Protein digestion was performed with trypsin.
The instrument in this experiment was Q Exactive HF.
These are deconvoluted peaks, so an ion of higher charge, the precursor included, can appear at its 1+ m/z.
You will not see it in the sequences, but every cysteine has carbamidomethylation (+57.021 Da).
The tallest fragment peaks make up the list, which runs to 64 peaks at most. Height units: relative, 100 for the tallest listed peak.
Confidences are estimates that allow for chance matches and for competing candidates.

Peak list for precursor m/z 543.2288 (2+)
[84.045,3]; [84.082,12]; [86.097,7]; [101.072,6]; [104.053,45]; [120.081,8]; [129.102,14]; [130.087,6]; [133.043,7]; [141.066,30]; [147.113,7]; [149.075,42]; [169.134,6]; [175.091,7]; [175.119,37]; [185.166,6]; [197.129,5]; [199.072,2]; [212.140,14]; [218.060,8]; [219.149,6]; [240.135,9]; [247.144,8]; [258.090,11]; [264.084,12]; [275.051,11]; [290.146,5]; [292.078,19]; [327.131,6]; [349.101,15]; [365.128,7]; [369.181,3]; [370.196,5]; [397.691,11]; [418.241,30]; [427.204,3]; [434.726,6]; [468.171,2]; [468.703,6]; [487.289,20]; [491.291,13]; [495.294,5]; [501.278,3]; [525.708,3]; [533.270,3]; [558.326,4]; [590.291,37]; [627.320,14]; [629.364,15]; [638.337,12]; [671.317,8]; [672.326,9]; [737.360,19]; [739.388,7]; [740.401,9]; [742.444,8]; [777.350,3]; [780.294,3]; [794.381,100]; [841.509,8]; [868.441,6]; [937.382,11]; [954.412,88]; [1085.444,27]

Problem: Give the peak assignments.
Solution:
84.082,imm K-NH3
104.053,imm M
120.081,imm F
133.043,imm C(cam)
175.119,y1
218.060,CG internal
264.084,a2
290.146,y2
292.078,b2
349.101,b3
365.128,CGF internal
369.181,y6++
397.691,y7++
418.241,y3
468.703,y8-H2O++
533.270,y4
590.291,y5
737.360,y6
777.350,y7-NH3
794.381,y7
937.382,y8-NH3
954.412,y8

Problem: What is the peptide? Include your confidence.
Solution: MCGFGDKDR (confidence 0.99)

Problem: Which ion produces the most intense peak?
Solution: Peak m/z 794.381 -> y7: the last 7 residues (GFGDKDR), charge 1+.

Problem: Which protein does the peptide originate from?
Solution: Velvet domain-containing protein (BJF96_g4857, A0AA44WIH9), residues 149 to 157 (shared; other genes: 1).

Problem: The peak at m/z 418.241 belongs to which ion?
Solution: The ion observed at m/z 418.241 is y3. It represents the last 3 residues (KDR), charge 1+.